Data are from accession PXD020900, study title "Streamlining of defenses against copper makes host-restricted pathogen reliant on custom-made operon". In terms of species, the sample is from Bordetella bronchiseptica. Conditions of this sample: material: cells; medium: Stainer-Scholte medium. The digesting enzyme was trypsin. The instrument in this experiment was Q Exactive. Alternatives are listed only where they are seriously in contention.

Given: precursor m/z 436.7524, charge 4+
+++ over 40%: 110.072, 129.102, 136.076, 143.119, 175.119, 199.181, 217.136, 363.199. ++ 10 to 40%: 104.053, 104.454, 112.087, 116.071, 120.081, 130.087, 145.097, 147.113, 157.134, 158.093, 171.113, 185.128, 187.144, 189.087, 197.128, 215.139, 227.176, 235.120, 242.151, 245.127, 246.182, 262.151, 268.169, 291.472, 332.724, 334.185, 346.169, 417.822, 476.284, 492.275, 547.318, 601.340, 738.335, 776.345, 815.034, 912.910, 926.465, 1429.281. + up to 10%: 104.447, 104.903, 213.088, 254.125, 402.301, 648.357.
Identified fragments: 175.119 y1 | 262.151 y2 | 363.199 y3 | 476.284 y4 | 547.318 y5 | 227.176 b2 | 492.275 b9 2+ | 158.093 y1-NH3 | 245.127 y2-NH3 | 346.169 y3-NH3 | 199.181 a2 | 334.185 int(PHV) | 110.072 immonium H | 112.087 immonium R-NH3
Likeliest peptide: LLSQHPHVALTAITSR 0.99
Modified residues: none
Monoisotopic mass: 1742.9792 Da
Precursor mass error: +0.8 ppm
Share of listed intensity explained: 39%
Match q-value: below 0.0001
From protein: N-acetyl-gamma-glutamyl-phosphate reductase (argC, Q7WFC5)
Position in protein: 27-42
Taxon: Bordetella bronchiseptica
Residues whose order the peaks leave open: S3-A9, L10-T11